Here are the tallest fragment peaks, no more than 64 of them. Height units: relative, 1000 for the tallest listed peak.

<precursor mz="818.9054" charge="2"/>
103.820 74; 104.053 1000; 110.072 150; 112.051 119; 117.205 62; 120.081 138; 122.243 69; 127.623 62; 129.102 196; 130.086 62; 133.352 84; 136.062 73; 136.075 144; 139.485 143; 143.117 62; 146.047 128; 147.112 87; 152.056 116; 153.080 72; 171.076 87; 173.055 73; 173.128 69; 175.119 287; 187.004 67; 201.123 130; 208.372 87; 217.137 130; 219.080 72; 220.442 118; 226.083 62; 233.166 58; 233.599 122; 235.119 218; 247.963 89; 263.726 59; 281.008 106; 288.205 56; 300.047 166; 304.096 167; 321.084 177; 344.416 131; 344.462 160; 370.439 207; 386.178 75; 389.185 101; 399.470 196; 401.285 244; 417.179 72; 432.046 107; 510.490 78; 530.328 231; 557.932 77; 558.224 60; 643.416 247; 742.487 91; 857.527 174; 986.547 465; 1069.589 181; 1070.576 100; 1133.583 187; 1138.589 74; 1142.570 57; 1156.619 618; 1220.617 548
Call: GDMLSM[Oxidation]EDVLEILR
Estimated confidence: 90%
Chemical formula: C68H117N17O25S2 | Theoretical neutral mass: 1635.7848 Da | Backbone bonds with an ion: 11 of 13 | Protein: Septum site-determining protein MinD (minD, P0AEZ5) | Neutral mass: 1635.796 Da | Stretches of unproven order: G1-D2, E7-D8
Fragment annotation: 175.119 = y1+, 288.205 = y2+, 401.285 = y3+, 530.328 = y4+, 643.416 = y5+, 742.487 = y6+, 986.547 = y8+, 1133.583 = y9+, 1220.617 = y10+, 173.055 = b2+, 304.096 = b3+, 417.179 = b4+, 1069.589 = y9-CH4SO+, 1156.619 = y10-CH4SO+, 389.185 = a4+, 104.053 = Imm-M

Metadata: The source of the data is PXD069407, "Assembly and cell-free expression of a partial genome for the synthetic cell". Protease: trypsin. The experiment used Q Exactive as its mass spectrometer.